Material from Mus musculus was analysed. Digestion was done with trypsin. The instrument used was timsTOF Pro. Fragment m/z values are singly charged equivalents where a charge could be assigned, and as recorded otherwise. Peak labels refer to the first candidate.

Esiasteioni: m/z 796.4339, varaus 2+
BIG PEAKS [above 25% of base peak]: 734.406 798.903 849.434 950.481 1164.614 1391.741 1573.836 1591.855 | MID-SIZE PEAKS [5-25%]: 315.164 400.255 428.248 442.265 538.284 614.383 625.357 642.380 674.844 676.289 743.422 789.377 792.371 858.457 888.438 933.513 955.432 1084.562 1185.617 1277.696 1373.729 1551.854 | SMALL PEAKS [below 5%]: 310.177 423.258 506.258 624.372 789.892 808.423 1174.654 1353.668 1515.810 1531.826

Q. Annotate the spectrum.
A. y2 +YK at 310.18, y3 +I at 423.26, y4 +D at 538.28, y6 +PV at 734.41, y7 +D at 849.43, y8 +T at 950.48, y9 +K(hib) at 1164.61, y10 +I at 1277.70, y11 +N at 1391.74, b3 +SLN at 315.16, b4 +I at 428.25, b5 +K(hib) at 642.38, b6 +T at 743.42, b7 +D at 858.46, y11-H2O at 1373.73, b5-H2O at 624.37, b5-NH3 at 625.36, a4 at 400.26, a5 at 614.38, precursor at 1591.86, NIK(hib) internal at 442.27

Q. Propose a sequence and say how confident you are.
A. SLNIK(hib)TDPVDIYK
Estimated confidence: 90%

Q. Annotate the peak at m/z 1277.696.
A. You are looking at y10 at m/z 1277.696, which corresponds to the last 10 residues (IKTDPVDIYK), charge 1+.

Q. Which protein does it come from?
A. Ras GTPase-activating-like protein IQGAP1 (Iqgap1, Q9JKF1), residues 1084 to 1096.

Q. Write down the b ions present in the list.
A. b3, b4, b5, b6 and b7.

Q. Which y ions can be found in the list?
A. y2, y3, y4, y6, y7, y8, y9, y10 and y11.